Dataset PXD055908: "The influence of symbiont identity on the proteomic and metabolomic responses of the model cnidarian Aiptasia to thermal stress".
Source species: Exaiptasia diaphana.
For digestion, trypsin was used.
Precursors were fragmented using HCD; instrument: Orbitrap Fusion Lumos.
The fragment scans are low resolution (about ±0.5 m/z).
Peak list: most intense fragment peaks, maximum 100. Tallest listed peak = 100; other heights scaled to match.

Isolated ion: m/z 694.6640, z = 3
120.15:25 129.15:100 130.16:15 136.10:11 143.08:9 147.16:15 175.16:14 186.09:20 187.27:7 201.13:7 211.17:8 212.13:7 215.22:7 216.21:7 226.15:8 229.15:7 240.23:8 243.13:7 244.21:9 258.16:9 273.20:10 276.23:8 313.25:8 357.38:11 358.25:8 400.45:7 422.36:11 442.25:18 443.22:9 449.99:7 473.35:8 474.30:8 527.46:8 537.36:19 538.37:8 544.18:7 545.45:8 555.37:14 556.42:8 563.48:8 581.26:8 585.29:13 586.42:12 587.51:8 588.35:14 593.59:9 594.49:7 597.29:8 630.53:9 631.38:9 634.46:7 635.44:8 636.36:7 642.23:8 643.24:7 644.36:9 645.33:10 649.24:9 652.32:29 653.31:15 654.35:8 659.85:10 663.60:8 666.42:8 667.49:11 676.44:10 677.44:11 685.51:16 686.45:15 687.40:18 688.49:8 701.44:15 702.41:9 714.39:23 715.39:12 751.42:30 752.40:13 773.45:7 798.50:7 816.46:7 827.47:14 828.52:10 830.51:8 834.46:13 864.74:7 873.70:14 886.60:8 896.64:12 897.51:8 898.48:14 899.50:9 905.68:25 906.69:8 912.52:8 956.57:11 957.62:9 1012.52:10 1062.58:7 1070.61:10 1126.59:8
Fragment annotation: 147.16 = y1, 422.36 = y3, 537.36 = y4, 652.32 = y5, 751.42 = y6, 898.48 = y7, 1012.52 = y8, 1126.59 = y9, 905.68 = y15++, 273.20 = b3, 229.15 = b5++, 585.29 = b6, 714.39 = b7, 827.47 = b8, 956.57 = b9, 1070.61 = b10, 666.42 = b12++, 773.45 = b14++, 129.15 = y1-H2O, 120.15 = imm(F), 538.37 = y4 iso1, 653.31 = y5 iso1, 715.39 = b7 iso1, 752.40 = y6 iso1, 899.50 = y7 iso1, 957.62 = b9 iso1
Candidate sequences:
* SGKPSQELENNFVDDM[Oxidation]KK [0.99]
Modified residues: oxidation on M16; Theoretical neutral mass: 2080.9735 Da; Explained intensity: 39%; Cleavages seen: 13 of 17; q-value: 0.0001; Taxon: Exaiptasia diaphana; Precursor neutral mass: 2080.970 Da